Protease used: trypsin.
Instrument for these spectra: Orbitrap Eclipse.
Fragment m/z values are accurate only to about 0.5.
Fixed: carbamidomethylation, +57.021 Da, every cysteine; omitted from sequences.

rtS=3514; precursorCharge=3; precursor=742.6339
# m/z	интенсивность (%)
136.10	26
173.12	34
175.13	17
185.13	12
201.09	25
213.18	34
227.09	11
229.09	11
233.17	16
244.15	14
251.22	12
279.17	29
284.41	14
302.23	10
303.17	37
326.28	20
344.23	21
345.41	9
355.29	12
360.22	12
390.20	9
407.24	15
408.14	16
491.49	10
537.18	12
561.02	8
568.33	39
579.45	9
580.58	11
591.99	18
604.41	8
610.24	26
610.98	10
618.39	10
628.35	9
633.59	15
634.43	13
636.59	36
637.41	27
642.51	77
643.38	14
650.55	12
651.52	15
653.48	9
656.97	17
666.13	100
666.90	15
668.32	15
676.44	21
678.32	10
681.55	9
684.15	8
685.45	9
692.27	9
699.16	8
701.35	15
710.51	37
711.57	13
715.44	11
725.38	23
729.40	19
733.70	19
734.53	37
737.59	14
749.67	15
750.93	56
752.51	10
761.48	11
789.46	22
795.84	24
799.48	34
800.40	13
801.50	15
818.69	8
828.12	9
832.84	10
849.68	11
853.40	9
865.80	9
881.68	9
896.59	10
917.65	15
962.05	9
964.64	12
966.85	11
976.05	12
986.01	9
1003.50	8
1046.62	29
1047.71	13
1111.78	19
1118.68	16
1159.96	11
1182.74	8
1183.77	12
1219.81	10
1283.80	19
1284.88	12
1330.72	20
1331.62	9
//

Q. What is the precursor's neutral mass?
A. Result 2224.880 Da; calc: (m/z − 1.00728) × 3.

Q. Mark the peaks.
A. 244.15 is y2 +PK, 407.24 is y3 +Y, 579.45 is y5 +GD, 799.48 is y7 +GY, 1003.50 is y9 +GM[Oxidation], 1118.68 is y10 +D, 1330.72 is y12 +PD, 666.13 is y12²⁺, 344.23 is b3 +VED, 636.59 is b5 +YE, 896.59 is b7 +PY, 326.28 is b3-H2O, 618.39 is b5-H2O, 715.44 is b6-H2O, 136.10 is Imm-Y, 800.40 is y7 iso1, 1331.62 is y12 iso1

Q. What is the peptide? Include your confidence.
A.
1. VEDYEPYPDDGM[Oxidation]GYGDYPK, probability 0.99

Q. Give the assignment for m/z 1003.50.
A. m/z: 1003.50 | Ion: y9 | Description: the last 9 residues (GMGYGDYPK), charge 1+